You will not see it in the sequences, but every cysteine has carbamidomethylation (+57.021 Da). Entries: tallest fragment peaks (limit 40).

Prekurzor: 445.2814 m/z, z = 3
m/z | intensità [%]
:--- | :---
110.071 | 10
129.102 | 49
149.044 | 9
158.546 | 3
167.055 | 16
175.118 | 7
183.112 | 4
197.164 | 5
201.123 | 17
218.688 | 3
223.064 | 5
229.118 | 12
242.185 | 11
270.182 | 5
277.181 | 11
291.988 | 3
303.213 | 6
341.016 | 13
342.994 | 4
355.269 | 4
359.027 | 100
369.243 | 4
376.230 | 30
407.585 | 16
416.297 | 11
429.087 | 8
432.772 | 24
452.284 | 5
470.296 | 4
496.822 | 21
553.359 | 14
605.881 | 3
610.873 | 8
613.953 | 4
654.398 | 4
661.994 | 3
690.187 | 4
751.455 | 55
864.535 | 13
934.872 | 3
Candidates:
* LDIKLPTHIKR - 0.99
Precursor mass error: -1.3 ppm | Cleavages seen: 10 of 10 | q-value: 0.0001 | Precursor neutral mass: 1332.822 Da
Peak annotations:
751.455 → y6
376.230 → y6^2+
432.772 → y7^2+
496.822 → y8^2+
201.123 → a2
407.585 → y10^3+
553.359 → y4
864.535 → y7
229.118 → b2
277.181 → y4^2+
416.297 → y3
242.185 → internal IK
110.071 → immonium H
610.873 → y10^2+
175.118 → y1
303.213 → y2
452.284 → b4-18
369.243 → y9^3+
470.296 → b4
654.398 → y5
355.269 → internal IKL

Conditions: Species in the dataset: Leishmania tarentolae and Trypanosoma cruzi cruzi. Protein cleavage by trypsin. Spectra from Q Exactive.